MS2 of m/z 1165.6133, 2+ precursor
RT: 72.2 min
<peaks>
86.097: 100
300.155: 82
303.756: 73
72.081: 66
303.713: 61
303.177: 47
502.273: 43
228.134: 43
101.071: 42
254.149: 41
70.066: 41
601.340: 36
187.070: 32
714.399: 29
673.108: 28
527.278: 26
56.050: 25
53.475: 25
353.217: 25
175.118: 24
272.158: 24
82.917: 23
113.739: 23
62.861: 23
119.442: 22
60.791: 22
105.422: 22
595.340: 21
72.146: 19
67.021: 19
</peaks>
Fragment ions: 175.118 (y1), 303.177 (y3), 502.273 (y5), 601.340 (y6), 187.070 (b2), 300.155 (b3), 527.278 (b5), 272.158 (a3), 228.134 (internal-VQ), 72.081 (immonium V), 86.097 (immonium L/I), 101.071 (immonium Q)
Likeliest peptide: EGIVQLTFSAANQAALDVAQGAR - 90%
Modifications: none
Chemical formula: C100H164N30O34
Monoisotopic mass: 2329.2026 Da
Precursor error: +4.0 ppm
Bonds covered: 7 of 22
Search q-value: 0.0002
Organism: Fructobacillus tropaeoli
Measured neutral mass: 2329.212 Da
Residues the ladder does not order: E1-G2, V4-Q5, L6-D17, A19-Q20, G21-A22

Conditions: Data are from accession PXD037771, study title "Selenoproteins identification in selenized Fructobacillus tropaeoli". The sample originates from Fructobacillus tropaeoli. The sample: strain: CRL 2034; material: cell-free extract; medium: MRSf; time: 24 h growth; extract: size-exclusion chromatography selenium peak fraction, trypsin digest. Proteolysis was carried out with trypsin. Fragment spectra were generated by HCD and measured on Q Exactive HF.